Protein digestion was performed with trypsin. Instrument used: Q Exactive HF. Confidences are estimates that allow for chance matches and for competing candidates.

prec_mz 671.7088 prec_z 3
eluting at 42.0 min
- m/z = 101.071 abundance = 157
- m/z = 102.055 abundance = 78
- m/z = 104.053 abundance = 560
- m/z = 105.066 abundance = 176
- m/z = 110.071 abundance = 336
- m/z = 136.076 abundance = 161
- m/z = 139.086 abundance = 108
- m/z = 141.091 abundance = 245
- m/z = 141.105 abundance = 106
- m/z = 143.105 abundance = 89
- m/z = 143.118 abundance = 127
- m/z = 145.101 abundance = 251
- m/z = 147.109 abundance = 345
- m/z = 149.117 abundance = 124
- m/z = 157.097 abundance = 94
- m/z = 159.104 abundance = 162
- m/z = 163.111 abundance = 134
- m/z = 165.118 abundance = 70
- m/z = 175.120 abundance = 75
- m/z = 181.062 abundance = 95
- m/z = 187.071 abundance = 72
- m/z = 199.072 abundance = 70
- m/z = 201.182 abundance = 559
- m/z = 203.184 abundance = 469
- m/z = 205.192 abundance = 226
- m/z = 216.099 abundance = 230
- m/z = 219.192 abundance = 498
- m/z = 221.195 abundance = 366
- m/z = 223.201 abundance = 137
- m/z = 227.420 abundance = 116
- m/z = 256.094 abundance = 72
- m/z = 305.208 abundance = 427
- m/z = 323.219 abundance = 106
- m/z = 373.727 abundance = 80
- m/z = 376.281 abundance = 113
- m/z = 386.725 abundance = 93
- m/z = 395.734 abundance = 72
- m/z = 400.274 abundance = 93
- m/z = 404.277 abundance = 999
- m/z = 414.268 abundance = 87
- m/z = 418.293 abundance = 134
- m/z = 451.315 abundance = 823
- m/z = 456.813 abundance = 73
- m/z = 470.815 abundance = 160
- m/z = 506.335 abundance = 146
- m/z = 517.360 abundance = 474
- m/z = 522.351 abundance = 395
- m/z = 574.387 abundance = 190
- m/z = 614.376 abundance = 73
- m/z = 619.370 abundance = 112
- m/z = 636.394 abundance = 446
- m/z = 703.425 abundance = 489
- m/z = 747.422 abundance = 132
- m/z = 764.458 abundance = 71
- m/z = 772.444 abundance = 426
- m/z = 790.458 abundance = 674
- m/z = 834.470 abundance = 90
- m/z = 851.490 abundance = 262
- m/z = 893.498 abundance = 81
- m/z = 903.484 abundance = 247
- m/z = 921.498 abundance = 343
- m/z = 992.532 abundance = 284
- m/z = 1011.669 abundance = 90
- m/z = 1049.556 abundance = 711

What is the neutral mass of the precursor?
Neutral mass: 2012.105 Da; formula: (m/z − 1.00728) × 3.

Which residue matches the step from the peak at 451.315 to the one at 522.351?
The separation is 71.036, consistent with alanine (A) at residue mass 71.037.

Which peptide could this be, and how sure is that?
(itraq8)-VLGESMAGISQNAK(itraq8) 99%

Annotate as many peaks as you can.
| m/z | ion |
|---|---|
| 101.071 | imm Q |
| 102.055 | imm E |
| 104.053 | imm M |
| 187.071 | internal GE |
| 305.208 | whole tag |
| 376.281 | a1 |
| 404.277 | b1 |
| 451.315 | y1 |
| 517.360 | b2 |
| 522.351 | y2 |
| 574.387 | b3 |
| 619.370 | y3-17 |
| 636.394 | y3 |
| 703.425 | b4 |
| 747.422 | y4-17 |
| 764.458 | y4 |
| 772.444 | b5-18 |
| 790.458 | b5 |
| 834.470 | y5-17 |
| 851.490 | y5 |
| 893.498 | a6 |
| 903.484 | b6-18 |
| 921.498 | b6 |
| 992.532 | b7 |
| 1049.556 | b8 |

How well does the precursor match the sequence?
Expected m/z 671.7135; deviation -7.0 ppm.

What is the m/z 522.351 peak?
m/z 522.351: y2, the last 2 residues (AK), charge 1+.

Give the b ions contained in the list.
b1, b2, b3, b4, b5, b6, b7 and b8.

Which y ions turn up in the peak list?
y1, y2, y3, y4 and y5.